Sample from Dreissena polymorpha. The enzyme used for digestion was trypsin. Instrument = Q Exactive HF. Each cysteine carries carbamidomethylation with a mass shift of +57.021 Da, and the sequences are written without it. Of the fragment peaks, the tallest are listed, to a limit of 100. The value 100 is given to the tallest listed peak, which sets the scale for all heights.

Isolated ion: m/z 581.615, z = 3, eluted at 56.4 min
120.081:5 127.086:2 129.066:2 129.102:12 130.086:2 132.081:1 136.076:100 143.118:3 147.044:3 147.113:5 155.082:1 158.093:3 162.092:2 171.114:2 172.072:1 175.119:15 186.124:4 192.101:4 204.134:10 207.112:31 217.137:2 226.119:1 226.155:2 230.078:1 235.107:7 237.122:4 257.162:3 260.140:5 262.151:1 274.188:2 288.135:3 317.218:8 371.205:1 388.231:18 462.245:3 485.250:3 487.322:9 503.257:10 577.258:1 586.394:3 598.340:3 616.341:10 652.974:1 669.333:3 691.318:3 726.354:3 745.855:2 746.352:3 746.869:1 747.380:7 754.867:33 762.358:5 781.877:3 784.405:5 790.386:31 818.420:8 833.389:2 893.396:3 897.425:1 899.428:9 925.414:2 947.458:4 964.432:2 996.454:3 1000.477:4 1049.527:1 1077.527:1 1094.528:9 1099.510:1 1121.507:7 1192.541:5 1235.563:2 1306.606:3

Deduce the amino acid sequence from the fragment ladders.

The precursor ion at m/z 581.615 carries charge 3+, so its neutral mass is 1741.823 Da.

The y ladder begins at 19.018 (water plus a proton) and is read from the C-terminus:
y1 175.119: +156.101 = R
y2 274.188: +99.069 = V
y3 388.231: +114.043 = N
y4 503.257: +115.026 = D
y5 616.341: +113.084 = L/I
y6 747.380: +131.039 = M
y7 818.420: +71.040 = A
y8 947.458: +129.038 = E
y9 1094.528: +147.070 = F
MH+ exceeds the last y ion by 648.30, corresponding to an unassigned stretch

The b ladder begins at 1.007 (a proton) and is read from the N-terminus:
b2 235.107: +234.100 = maybe A + Y, or F + S, or H + P; order not shown
b? 925.414: +690.307 = an unassigned stretch
b? 996.454: +71.040 = A

From b 235.107, y 1094.528 and the neutral mass: 414.20 = an unassigned stretch

That gives [gap 234.100][gap 414.20]FEAMLDNVR; these steps do not settle the rest. L is written for L/I.

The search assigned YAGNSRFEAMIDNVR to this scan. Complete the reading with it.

The gap of 234.100 is YA, calculated 234.100.
The gap of 414.20 is GNSR, calculated 414.198.
Peptide mass: 1741.821 Da (calculated).

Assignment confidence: 0.99
Assigned peaks: 120.08 [immonium F], 129.07 [int. AG], 136.08 [immonium Y], 158.09 [y1-NH3], 172.07 [int. GN], 175.12 [y1], 207.11 [a2], 230.08 [int. DN], 235.11 [b2], 257.16 [y2-NH3], 274.19 [y2], 371.21 [y3-NH3], 388.23 [y3], 485.25 [y4-H2O], 503.26 [y4], 616.34 [y5], 669.33 [y11++], 726.35 [y12++], 745.86 [y13-H2O++], 746.35 [y13-NH3++], 747.38 [y6], 754.87 [y13++], 781.88 [y14-NH3++], 790.39 [y14++], 818.42 [y7], 897.43 [a8], 925.41 [b8], 947.46 [y8], 996.45 [b9], 1094.53 [y9]